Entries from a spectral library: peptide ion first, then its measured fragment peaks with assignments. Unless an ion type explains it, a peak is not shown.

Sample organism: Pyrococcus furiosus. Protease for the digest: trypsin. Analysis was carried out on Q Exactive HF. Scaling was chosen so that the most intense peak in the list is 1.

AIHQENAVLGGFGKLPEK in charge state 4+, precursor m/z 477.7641
932.529 0.135 <y9> | 764.366 0.485 <b7>
693.338 0.216 <b6> | 671.412 0.276 <y6>
523.305 0.275 <y10 2+> | 486.288 0.164 <y4>
466.764 0.556 <y9 2+> | 409.741 0.180 <y7 2+>
373.208 0.619 <y3> | 322.185 0.187 <b3>
228.134 0.145 <int LGG> | 186.123 0.241 <int GK>
171.113 0.442 <int AV> | 147.113 0.611 <y1>
143.118 0.203 <int AV-CO> | 130.086 0.451 <y1-NH3>
129.102 1.000 <y1-H2O> | 120.081 0.995 <F immonium>
110.072 0.204 <H immonium>
Conf.: 99%

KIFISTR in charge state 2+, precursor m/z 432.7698
736.439 0.214 <y6> | 623.352 0.620 <y5>
476.285 0.138 <y4> | 363.201 0.039 <y3>
259.144 0.040 <y2-NH3> | 242.184 0.035 <b2>
224.176 0.041 <b2-H2O> | 175.119 0.169 <y1>
120.081 1.000 <F immonium>
Conf.: 99%